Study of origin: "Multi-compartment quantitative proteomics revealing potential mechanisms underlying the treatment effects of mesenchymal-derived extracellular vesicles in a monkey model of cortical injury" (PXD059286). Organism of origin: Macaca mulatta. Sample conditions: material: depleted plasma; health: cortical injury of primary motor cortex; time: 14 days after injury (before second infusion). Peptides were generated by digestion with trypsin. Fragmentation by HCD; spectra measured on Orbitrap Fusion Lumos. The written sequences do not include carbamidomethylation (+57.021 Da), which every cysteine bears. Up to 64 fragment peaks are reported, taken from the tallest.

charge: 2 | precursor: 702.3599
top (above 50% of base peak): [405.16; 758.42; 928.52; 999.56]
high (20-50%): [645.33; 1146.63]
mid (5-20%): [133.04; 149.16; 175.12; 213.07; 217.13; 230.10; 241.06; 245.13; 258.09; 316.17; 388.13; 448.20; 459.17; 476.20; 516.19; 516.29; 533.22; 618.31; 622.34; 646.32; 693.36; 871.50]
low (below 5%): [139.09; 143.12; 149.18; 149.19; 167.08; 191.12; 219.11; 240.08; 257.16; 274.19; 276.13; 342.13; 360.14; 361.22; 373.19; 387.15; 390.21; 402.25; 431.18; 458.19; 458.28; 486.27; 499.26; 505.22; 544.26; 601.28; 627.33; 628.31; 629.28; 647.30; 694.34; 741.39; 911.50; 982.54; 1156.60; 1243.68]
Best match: CPFAGILENGAVR
How sure: 99%
Mods: only the fixed ones
Formula: C61H98N18O18S
Backbone bonds with an ion: 11 of 12
Observed mass: 1402.705 Da
Specificity: one end was not made by the enzyme
Order taken from the database: G10-A11
Fragment annotation: 133.04 = a1, 175.12 = y1, 191.12 = internal FA-CO, 217.13 = internal PF-CO, 219.11 = internal FA, 230.10 = a2, 240.08 = b2-H2O, 245.13 = internal PF, 257.16 = y2-NH3, 258.09 = b2, 274.19 = y2, 276.13 = internal FAG, 316.17 = internal PFA, 373.19 = internal PFAG, 387.15 = b3-H2O, 402.25 = y4, 405.16 = b3, 448.20 = a4, 458.19 = b4-H2O, 476.20 = b4, 486.27 = internal PFAGI, 499.26 = y5-NH3, 505.22 = a5, 516.29 = y5, 533.22 = b5, 622.34 = y12^2, 628.31 = y6-NH3, 645.33 = y6, 693.36 = precursor-H2O^2, 758.42 = y7, 871.50 = y8, 911.50 = y9-NH3, 928.52 = y9, 982.54 = y10-NH3, 999.56 = y10, 1146.63 = y11, 1243.68 = y12